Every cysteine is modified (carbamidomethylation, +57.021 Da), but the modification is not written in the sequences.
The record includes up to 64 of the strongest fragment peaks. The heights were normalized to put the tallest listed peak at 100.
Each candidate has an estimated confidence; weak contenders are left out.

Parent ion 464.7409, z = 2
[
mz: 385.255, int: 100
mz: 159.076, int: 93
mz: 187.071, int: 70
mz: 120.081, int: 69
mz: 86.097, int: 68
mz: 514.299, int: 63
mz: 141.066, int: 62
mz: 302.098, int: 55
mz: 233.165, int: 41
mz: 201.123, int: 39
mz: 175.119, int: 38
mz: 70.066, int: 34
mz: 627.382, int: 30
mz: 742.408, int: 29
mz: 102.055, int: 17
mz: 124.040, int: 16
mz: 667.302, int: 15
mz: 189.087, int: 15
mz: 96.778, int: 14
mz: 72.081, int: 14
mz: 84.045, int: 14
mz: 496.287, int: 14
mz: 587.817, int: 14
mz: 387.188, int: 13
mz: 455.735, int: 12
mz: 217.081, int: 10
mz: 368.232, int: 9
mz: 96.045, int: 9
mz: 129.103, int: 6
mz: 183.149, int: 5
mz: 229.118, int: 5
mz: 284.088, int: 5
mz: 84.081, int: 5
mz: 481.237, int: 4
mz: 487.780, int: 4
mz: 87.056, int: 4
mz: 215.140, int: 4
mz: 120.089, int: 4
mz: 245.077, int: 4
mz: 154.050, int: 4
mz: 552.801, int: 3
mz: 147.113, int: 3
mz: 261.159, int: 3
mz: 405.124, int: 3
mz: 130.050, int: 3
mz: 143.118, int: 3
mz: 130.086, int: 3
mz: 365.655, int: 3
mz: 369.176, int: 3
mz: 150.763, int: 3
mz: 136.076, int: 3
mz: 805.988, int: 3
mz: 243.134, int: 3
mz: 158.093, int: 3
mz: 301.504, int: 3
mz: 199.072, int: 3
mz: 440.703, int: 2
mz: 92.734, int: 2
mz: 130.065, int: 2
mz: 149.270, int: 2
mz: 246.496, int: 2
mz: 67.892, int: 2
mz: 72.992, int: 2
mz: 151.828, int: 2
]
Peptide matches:
1. GEDIEPLR: 0.99
Modified residues: none
Precursor mass error: +1.2 ppm
Intensity explained: 66%
Stretches of unproven order: G1-E2, P6-L7
Fragment ions: y3+ at 385.255; a2+ at 159.076; b2+ at 187.071; immonium L/I at 86.097; y4+ at 514.299; b3+ at 302.098; int DI-CO at 201.123; y1+ at 175.119; immonium P at 70.066; y5+ at 627.382; y6+ at 742.408; immonium E at 102.055; immonium E-H2O at 84.045; y4-H2O+ at 496.287; parent-H2O++ at 455.735; int ED-CO at 217.081; y3-NH3+ at 368.232; int DI at 229.118; b3-H2O+ at 284.088; int IE-CO at 215.140; int ED at 245.077; int IE at 243.134; y1-NH3+ at 158.093

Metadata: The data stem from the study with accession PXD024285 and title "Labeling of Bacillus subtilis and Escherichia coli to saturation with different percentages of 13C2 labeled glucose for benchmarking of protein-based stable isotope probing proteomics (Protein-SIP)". The study's record names Escherichia coli and Bacillus subtilis subsp. subtilis 6051-HGW. Benchmark for protein-based stable isotope probing: Escherichia coli and Bacillus subtilis pure cultures were grown to saturation labeling with glucose in which 0 to 10% was replaced by single-carbon labeled 13C2 glucose (eight levels, triplicate cultures). Proteomes were measured to test algorithms estimating 13C content of peptides. The sample: strain: K12; material: cells; medium: M9 minimal medium with glucose; treatment: glucose-2-13C labeling; dose: 0% 13C2 glucose (natural abundance). Protease used: trypsin. Acquired on Q Exactive Plus with HCD.